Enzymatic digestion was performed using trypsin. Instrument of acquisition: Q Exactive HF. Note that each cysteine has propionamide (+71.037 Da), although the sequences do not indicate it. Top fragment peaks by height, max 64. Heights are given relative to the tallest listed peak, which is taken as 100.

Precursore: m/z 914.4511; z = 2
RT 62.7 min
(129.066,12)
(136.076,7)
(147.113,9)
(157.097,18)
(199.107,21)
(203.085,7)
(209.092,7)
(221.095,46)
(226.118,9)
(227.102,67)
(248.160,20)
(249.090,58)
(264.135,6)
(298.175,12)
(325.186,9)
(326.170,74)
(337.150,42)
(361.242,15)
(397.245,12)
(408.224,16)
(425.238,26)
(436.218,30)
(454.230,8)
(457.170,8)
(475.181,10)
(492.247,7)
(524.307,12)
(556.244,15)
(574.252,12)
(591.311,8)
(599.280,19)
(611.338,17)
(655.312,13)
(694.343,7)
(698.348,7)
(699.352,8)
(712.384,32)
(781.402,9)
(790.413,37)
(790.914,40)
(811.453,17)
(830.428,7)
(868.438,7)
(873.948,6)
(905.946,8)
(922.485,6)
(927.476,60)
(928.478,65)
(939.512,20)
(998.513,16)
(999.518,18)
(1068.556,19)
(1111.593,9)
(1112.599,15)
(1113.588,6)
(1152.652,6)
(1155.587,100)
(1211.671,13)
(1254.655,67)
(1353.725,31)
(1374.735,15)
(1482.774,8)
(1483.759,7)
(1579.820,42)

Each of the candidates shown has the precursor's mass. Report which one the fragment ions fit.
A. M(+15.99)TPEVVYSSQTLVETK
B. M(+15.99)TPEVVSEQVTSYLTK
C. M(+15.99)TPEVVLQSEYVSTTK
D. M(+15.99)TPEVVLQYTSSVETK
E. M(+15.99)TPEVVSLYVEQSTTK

B, namely M(+15.99)TPEVVSEQVTSYLTK. Matched b and y ions stand at 11 for A, 18 for B, 11 for C, 11 for D and 12 for E.

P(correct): 0.99
Matched peaks: {"y10": 1155.587, "internal-PEV": 326.170, "y11": 1254.655, "internal-PE": 227.102, "b2": 249.090, "a2": 221.095, "y14": 1579.820, "y14++ M+1": 790.914, "y14++": 790.413, "y6": 712.384, "y12": 1353.725, "internal-PEVV": 425.238, "internal-TP": 199.107, "y2": 248.160, "y8": 939.512, "y9": 1068.556, "y7": 811.453, "y5": 611.338, "b5-H2O": 556.244, "y3": 361.242, "b6-H2O": 655.312, "y4": 524.307, "b5": 574.252, "b4": 475.181, "y1": 147.113, "y14-H2O++": 781.402, "b4-H2O": 457.170, "y13": 1482.774, "precursor-NH3++": 905.946, "internal-PE-H2O": 209.092, "immonium Y": 136.076, "y8-NH3": 922.485}